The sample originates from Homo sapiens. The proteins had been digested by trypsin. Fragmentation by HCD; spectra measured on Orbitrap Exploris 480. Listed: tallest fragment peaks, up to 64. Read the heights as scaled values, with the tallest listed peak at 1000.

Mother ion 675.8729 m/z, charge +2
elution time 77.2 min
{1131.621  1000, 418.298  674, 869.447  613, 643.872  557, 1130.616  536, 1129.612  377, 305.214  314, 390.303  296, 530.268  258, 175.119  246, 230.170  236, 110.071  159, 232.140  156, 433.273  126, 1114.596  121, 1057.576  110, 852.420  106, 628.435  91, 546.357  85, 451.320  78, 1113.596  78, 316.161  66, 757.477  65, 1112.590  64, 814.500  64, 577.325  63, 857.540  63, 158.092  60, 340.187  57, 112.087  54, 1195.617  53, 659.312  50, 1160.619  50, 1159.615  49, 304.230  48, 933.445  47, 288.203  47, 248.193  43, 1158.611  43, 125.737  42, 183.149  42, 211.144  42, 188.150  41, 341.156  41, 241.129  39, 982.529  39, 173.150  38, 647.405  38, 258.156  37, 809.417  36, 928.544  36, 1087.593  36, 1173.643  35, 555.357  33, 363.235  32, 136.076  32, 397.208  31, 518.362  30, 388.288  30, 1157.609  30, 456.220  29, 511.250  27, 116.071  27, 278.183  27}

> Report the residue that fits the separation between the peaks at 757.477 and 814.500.
That is a gap of 57.023, so it matches glycine (G) (residue mass 57.021).

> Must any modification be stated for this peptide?
Yes, modified as follows: a TMTpro tag on the N-terminus and oxidation on M8.

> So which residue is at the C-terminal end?
Residue: arginine (R).

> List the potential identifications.
[TMTpro]-LPLEGNTM[Oxidation]R - 99%

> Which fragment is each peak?
112.087 immonium R-17; 158.092 y1-17; 175.119 y1; 258.156 y2-64; 305.214 cleaved tag; 340.187 int. PLE; 390.303 a1; 397.208 int. PLEG; 418.298 b1; 511.250 int. PLEGN; 530.268 y5-64; 628.435 b3; 643.872 p-64(2+); 659.312 y6-64; 757.477 b4; 814.500 b5; 869.447 y8-64; 928.544 b6; 933.445 y8; 1158.611 b8-18; 1159.615 b8-18 isotope; 1160.619 b8-18 2nd isotope

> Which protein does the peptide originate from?
Nidogen-1 (NID1, P14543), residues 957 to 965.

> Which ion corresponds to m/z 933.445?
m/z 933.445 is due to y8, that is, the last 8 residues (PLEGNTMR), charge 1+.

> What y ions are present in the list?
y1 and y8.

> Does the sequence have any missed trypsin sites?
None were missed.